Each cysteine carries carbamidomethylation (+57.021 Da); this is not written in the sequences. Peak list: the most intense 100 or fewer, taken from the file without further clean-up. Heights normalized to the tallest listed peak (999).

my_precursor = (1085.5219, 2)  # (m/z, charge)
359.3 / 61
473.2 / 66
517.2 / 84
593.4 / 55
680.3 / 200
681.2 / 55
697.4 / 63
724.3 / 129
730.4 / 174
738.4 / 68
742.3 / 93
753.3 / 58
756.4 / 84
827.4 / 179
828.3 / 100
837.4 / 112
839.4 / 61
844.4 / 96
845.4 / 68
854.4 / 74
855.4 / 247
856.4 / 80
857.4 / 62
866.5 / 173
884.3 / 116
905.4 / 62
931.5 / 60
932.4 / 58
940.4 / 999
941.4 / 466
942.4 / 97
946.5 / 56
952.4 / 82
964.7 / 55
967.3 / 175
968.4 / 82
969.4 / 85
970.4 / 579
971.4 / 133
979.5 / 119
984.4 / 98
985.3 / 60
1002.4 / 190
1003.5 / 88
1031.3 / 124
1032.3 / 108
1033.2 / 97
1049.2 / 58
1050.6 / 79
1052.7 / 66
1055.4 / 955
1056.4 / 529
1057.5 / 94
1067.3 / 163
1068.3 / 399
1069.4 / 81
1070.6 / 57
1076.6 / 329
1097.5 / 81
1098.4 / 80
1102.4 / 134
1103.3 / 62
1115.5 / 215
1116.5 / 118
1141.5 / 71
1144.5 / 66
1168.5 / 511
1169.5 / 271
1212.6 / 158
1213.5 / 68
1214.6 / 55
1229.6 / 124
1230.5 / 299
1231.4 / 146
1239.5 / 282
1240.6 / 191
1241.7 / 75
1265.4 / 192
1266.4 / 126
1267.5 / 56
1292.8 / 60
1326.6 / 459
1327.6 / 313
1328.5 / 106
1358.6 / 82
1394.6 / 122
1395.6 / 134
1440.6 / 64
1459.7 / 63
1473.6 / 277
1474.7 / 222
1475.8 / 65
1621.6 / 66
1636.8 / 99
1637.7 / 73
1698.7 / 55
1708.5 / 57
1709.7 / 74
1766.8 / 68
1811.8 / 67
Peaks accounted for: 359.3 = y3, 473.2 = y4, 730.4 = y6, 940.4 = y8, 1055.4 = y9, 1168.5 = y10, 1239.5 = y11, 1326.6 = y12, 1473.6 = y13, 1636.8 = y14, 697.4 = b5, 844.4 = b6, 931.5 = b7, 1002.4 = b8, 1115.5 = b9, 1230.5 = b10, 1440.6 = b12, 1811.8 = b15, 517.2 = b4-NH3, 680.3 = b5-NH3, 827.4 = b6-NH3, 984.4 = b8-H2O, 1097.5 = b9-H2O, 1212.6 = b10-H2O, 1076.6 = precursor-H2O^2, 681.2 = b5-NH3+i, 828.3 = b6-NH3+i, 941.4 = y8+i, 1003.5 = b8+i, 1056.4 = y9+i, 1116.5 = b9+i, 1169.5 = y10+i, 1231.4 = b10+i, 1240.6 = y11+i, 1474.7 = y13+i, 1637.7 = y14+i
Ranked matches:
1) QLYEYFSALDPIQENPDK - 0.50
2) QLYEYFSAIDPIQENPDK - 0.50
These differ only by I and L, which have the same mass.

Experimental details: The sample was taken from Magallana gigas. Sample details: material: gill mitochondria; extract: phosphoprotein-enriched mitochondrial proteins. Cleavage enzyme: trypsin. Low-resolution MS/MS; allow 0.5 m/z on fragment masses.